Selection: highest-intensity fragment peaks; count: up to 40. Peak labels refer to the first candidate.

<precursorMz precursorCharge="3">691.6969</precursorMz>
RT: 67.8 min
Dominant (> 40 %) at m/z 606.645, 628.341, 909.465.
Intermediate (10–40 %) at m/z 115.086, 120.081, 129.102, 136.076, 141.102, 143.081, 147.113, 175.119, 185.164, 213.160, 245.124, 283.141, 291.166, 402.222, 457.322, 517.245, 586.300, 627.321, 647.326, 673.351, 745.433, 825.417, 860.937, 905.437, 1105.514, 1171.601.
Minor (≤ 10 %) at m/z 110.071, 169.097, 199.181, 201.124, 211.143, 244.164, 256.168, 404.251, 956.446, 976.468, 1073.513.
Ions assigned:
imm. H	110.071
a2	115.086
y1-H2O	129.102
b2	143.081
y1	147.113
b3	256.168
internal PAN	283.141
y3	291.166
y4	404.251
y11++	586.300
y17+++	606.645
internal PANINH	647.326
y7	745.433
y15++	825.417
y16++	860.937
y17++	909.465
y11	1171.601
Top hit: AALPANINHPEAEPMIIGSK
Probability: 0.90
Other candidates: none
PTMs: none; Monoisotopic mass: 2072.0725 Da; Precursor mass error: -1.7 ppm; Bonds covered: 9 of 19; Protein's organism: Bacteroides intestinalis; Measured neutral mass: 2072.069 Da

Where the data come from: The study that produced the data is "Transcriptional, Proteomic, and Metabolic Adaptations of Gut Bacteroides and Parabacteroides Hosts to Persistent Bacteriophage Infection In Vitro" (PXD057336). The enzyme used for digestion was trypsin. Setup: Orbitrap Exploris 480, HCD.